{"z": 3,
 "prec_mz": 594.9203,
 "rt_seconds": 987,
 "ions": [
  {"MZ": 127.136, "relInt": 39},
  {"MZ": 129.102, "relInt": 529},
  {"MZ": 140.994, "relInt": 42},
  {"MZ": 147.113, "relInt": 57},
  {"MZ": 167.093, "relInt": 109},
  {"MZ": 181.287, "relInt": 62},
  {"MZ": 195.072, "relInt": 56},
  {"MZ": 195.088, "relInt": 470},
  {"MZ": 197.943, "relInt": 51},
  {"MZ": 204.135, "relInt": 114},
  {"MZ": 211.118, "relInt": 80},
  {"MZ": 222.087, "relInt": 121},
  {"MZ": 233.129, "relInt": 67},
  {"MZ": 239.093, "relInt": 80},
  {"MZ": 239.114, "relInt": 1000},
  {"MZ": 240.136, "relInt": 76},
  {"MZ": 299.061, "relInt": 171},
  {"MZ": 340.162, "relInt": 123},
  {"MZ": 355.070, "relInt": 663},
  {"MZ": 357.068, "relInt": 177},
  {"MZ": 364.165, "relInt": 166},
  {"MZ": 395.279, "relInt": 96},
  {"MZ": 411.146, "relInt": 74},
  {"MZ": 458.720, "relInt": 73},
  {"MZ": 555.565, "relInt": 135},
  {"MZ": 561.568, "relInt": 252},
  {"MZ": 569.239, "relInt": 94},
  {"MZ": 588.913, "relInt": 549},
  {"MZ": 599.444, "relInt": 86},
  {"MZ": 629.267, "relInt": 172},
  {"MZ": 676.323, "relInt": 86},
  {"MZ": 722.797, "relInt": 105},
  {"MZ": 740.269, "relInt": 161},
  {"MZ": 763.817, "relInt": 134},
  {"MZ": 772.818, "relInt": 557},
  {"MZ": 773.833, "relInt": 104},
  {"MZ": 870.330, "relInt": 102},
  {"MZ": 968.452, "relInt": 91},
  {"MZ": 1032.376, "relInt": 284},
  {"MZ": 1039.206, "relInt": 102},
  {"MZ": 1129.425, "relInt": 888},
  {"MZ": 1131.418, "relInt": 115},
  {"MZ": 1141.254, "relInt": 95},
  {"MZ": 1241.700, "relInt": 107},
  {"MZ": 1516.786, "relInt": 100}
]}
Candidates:
#1 THTGEKPYEC[+57.0215]SEC[+57.0215]GK	tentative, 60%
#2 THTGEKPYQ[+0.9840]C[+57.0215]SEC[+57.0215]GK	doubtful, 30%
Observed mass: 1781.739 Da
Peak labels for the first candidate: {"129.102": "y1-H2O", "147.113": "y1", "204.135": "y2", "211.118": "a2", "239.114": "b2", "340.162": "b3", "364.165": "y3", "588.913": "prec-H2O 3+", "629.267": "y10 2+", "740.269": "y6", "763.817": "y13-H2O 2+", "772.818": "y13 2+", "1032.376": "y8", "1129.425": "y9"}

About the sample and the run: The sample was taken from Homo sapiens. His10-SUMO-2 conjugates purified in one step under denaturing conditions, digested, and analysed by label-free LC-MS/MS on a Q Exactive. Conditions of this sample: strain: U2OS; treatment: hydroxyurea; time: 2 h; extract: His10-SUMO-2 conjugate purification (denaturing). The proteins were cleaved with trypsin. Fragmentation method: HCD.